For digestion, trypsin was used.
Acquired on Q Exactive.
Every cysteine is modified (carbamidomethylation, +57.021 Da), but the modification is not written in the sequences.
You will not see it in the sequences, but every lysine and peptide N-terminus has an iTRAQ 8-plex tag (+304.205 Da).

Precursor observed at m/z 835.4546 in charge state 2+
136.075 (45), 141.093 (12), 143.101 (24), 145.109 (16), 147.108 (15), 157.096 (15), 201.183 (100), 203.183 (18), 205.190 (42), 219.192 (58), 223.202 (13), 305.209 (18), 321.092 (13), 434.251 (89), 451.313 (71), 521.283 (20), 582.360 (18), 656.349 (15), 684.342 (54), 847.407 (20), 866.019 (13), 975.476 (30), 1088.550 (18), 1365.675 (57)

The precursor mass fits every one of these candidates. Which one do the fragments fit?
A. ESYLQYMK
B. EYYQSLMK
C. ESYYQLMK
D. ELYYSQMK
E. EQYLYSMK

C
The matched b and y ions number 6 for A, 5 for B, 8 for C, 4 for D and 4 for E.

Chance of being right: 0.99
Matched peaks: 451.31: y1 +K; 582.36: y2 +M; 434.25: b1 +E; 521.28: b2 +S; 684.34: b3 +Y; 847.41: b4 +Y; 975.48: b5 +Q; 1088.55: b6 +L; 656.35: a3; 136.08: Y immonium; 305.21: cleaved tag